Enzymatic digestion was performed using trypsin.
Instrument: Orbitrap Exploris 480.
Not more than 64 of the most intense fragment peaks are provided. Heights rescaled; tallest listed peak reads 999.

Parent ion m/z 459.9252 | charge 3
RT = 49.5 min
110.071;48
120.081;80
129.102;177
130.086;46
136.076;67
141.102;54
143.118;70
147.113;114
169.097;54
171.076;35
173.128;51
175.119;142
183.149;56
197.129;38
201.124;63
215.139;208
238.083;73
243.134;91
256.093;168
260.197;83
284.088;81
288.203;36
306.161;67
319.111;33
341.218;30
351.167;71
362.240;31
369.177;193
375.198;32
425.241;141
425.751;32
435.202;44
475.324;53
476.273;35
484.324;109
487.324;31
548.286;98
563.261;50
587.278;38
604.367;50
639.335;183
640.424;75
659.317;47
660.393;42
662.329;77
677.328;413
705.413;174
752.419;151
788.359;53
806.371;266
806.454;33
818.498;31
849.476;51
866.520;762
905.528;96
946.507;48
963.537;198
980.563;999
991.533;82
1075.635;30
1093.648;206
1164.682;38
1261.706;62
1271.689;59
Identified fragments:
147.11 y1
362.24 y3
475.32 y4
604.37 y5
705.41 y6
818.50 y7
905.53 y8
1075.64 y10
129.10 y1-H2O
130.09 y1-NH3
Interpretation: NTSGLSITEISKK 90%
Modifications: none
Calculated monoisotopic mass: 1376.7511 Da
Matched intensity: 11%
Bond coverage: 8 of 12
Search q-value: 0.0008
Stretches of unproven order: N1-S3, G4-L5, S11-K12